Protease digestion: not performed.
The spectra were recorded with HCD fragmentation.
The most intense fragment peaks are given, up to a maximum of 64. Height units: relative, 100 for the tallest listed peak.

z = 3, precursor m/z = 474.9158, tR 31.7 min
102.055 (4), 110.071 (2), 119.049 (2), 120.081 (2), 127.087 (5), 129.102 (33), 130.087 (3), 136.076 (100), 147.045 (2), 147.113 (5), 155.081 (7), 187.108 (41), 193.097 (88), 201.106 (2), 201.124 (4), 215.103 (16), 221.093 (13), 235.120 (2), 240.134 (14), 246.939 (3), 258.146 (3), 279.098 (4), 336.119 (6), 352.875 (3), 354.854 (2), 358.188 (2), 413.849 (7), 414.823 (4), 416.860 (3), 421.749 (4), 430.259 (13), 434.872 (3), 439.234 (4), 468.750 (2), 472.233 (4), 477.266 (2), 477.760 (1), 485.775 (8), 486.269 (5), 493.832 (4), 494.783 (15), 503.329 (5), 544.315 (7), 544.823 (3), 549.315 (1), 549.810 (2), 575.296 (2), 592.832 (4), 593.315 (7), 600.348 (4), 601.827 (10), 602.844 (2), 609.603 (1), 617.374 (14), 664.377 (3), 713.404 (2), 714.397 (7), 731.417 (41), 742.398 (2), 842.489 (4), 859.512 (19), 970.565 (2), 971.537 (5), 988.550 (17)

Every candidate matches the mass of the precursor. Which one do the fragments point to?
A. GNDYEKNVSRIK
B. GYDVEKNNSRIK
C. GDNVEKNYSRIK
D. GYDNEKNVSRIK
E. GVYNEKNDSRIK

Answer: B
b and y ions matched to peaks: 2 for A, 12 for B, 2 for C, 6 for D and 2 for E.

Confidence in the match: firm
Ions assigned:
* 147.11 = y1+
* 503.33 = y4+
* 617.37 = y5+
* 731.42 = y6+
* 859.51 = y7+
* 430.26 = y7++
* 988.55 = y8+
* 494.78 = y8++
* 544.32 = y9++
* 601.83 = y10++
* 221.09 = b2+
* 336.12 = b3+
* 129.10 = y1-H2O+
* 130.09 = y1-NH3+
* 600.35 = y5-NH3+
* 713.40 = y6-H2O+
* 842.49 = y7-NH3+
* 421.75 = y7-NH3++
* 485.78 = y8-H2O++
* 486.27 = y8-NH3++
* 593.32 = y10-NH3++
* 193.10 = a2+
* 187.11 = internal DV-CO
* 215.10 = internal DV
* 240.13 = internal EK-H2O
* 258.15 = internal EK
* 279.10 = internal YD
* 102.06 = E immonium
* 136.08 = Y immonium